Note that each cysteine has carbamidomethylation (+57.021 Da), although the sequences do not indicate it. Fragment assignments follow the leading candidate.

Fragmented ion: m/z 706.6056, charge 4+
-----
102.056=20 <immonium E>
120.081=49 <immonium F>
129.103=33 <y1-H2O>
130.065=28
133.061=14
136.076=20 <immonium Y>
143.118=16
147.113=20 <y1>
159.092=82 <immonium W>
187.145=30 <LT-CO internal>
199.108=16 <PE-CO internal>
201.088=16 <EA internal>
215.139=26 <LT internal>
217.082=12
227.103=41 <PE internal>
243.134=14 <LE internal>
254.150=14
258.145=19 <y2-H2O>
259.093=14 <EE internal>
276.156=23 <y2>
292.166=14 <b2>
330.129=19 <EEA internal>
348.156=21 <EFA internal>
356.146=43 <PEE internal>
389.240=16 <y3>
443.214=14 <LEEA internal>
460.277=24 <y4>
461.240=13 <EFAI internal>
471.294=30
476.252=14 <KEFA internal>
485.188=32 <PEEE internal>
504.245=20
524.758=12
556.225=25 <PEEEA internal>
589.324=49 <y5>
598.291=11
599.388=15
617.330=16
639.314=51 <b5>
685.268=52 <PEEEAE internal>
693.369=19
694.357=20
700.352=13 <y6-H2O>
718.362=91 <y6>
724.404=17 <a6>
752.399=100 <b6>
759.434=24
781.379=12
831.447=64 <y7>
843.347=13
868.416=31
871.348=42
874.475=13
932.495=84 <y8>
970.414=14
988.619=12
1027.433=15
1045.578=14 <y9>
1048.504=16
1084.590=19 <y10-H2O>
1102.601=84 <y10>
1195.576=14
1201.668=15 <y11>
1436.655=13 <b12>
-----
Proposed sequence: YKEFAIPEEEAEWVGLTLEEAIEK [very strong, 99%]
Monoisotopic mass: 2822.3902 Da | Intensity explained: 75% | Bonds covered: 15 of 23 | Protein match: Large ribosomal subunit protein bL28m (MRPL28, Q13084) | Protein positions: 191-214 | Taxon: Homo sapiens | Residues whose order the peaks leave open: Y1-K2, E3-A5, P7-E12
Likely also present: KHIQDAPEEFISELAEYLIKPLNK, 4+, precursor 707.13. Ions: y4 471.29, y5 599.39, b6 693.37, y8 988.62, b9 1048.50, b10 1195.58

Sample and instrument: Species: Homo sapiens. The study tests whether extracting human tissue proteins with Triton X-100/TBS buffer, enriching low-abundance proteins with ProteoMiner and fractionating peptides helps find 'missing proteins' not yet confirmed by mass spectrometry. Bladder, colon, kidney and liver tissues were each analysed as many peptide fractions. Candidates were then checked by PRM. Recorded for this sample: material: bladder tissue; method: LC-MS/MS, Q Exactive HF. The digest was prepared with trypsin. Ions fragmented via HCD.